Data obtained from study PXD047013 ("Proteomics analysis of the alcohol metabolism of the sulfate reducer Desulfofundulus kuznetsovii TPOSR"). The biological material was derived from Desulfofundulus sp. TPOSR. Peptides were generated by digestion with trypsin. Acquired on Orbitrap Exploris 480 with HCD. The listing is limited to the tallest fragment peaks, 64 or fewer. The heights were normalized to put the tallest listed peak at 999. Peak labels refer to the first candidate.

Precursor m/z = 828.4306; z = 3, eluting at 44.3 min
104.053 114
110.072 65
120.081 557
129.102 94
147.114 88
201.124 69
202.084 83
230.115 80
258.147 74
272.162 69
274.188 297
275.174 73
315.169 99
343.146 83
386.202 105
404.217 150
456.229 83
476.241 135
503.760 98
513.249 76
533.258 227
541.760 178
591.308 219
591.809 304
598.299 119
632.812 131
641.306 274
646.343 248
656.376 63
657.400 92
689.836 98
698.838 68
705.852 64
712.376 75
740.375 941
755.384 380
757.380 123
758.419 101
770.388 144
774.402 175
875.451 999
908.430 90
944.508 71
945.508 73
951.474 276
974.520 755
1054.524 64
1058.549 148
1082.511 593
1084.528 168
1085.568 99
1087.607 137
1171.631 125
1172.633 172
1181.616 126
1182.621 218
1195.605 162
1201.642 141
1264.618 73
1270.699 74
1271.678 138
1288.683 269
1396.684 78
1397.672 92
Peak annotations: y1 (147.11) | y2 (275.17) | y3 (404.22) | y4 (533.26) | y5 (646.34) | y6 (774.40) | y7 (875.45) | y8 (974.52) | y9 (1087.61) | y10 (1201.64) | y11 (1288.68) | b4 (513.25) | b5 (641.31) | b6 (740.38) | b9 (951.47) | b9²⁺ (476.24) | b10 (1082.51) | b10²⁺ (541.76) | b11 (1195.61) | b11²⁺ (598.30) | b13 (1396.68) | b13²⁺ (698.84) | b14²⁺ (755.38) | y1-H2O (129.10) | y2-NH3 (258.15) | y3-H2O (386.20) | y6-NH3 (757.38) | b12-H2O (1264.62) | b12-H2O²⁺ (632.81) | b13-H2O²⁺ (689.84) | a10 (1054.52) | internal IS (201.12) | internal SN (202.08) | internal TQ (230.12) | internal ISN (315.17) | internal PGGM (343.15) | internal PGGMI (456.23) | M immonium (104.05) | H immonium (110.07) | F immonium (120.08)
Match: VFEHQVPGGMISNLVTQLEEQK
Confidence: secure, 99%
Modifications: none
Elemental formula: C109H175N29O35S
Monoisotopic mass: 2482.2526 Da
Precursor mass error: +7.0 ppm
Share of listed intensity explained: 73%
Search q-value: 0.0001
Precursor neutral mass: 2482.270 Da
Residues whose order the peaks leave open: V1-H4, P7-G9